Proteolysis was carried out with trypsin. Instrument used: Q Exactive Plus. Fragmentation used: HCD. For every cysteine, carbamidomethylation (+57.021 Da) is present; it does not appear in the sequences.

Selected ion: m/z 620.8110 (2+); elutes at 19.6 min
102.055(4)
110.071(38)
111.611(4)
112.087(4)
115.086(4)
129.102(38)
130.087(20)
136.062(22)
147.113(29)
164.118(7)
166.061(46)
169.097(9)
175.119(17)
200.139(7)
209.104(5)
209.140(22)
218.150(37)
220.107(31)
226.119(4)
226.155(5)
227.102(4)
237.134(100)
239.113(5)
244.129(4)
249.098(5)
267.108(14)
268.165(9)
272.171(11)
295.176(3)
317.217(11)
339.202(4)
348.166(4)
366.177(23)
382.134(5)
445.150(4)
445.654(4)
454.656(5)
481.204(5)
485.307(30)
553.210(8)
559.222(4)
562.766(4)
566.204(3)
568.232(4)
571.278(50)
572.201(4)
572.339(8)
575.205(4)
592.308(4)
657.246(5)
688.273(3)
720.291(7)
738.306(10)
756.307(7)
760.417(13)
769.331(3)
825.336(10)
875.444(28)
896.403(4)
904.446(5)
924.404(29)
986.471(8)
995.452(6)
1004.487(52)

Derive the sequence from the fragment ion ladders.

The 2+ precursor at m/z 620.8110 corresponds to a neutral mass of 1239.607 Da.

y series, C-terminal residue first, counted from water plus a proton (19.018):
y1 147.113: +128.095 = K
y2 218.150: +71.037 = A
y3 317.217: +99.067 = V
y5 485.307: +168.090 = a gap (could be A + P, in either order)
y6 572.339: +87.032 = S
y8 760.417: +188.078 = a gap (could be G + M, or S + T, in either order)
y9 875.444: +115.027 = D
y10 1004.487: +129.043 = E
What remains between the final y ion and the whole peptide (MH+)? 236.13 = a gap (could be H + V, in either order)

b ions in order from the N-terminus, measured from a proton (1.007):
b2 237.134: +236.127 = a gap (could be H + V, in either order)
b3 366.177: +129.043 = E
b4 481.204: +115.027 = D
b5 568.232: +87.028 = S
b7 756.307: +188.075 = a gap (could be G + M, or S + T, in either order)
b9 924.404: +168.097 = a gap (could be A + P, in either order)
Delta mass, final b ion to full peptide (MH+ minus water): 298.20 = residues left unassigned

Between the cleavages of b 568.232 and y 572.339, by the precursor mass: 101.05 = T

Result: [236.127 Da]EDSTS[168.097 Da]VAK, incomplete where a mass is shown.

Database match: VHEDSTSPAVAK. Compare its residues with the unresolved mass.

The gap of 236.127 is VH, calculated 236.127.
The gap of 168.097 is PA, calculated 168.090.
Its calculated mass is 1239.610 Da, and the precursor gives 1239.607.

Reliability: confident
Interpreted peaks: 102.055 E immonium | 110.071 H immonium | 129.102 y1-H2O | 130.087 y1-NH3 | 147.113 y1 | 169.097 internal-PA | 200.139 y2-H2O | 209.140 a2 | 218.150 y2 | 237.134 b2 | 239.113 internal-HE-CO | 249.098 internal-HE-H2O | 267.108 internal-HE | 268.165 internal-PAV | 317.217 y3 | 339.202 internal-PAVA | 348.166 b3-H2O | 366.177 b3 | 382.134 internal-HED | 481.204 b4 | 485.307 y5 | 562.766 y11-NH3++ | 568.232 b5 | 571.278 y11++ | 572.339 y6 | 738.306 b7-H2O | 756.307 b7 | 760.417 y8 | 875.444 y9 | 896.403 a9 | 924.404 b9 | 986.471 y10-H2O | 1004.487 y10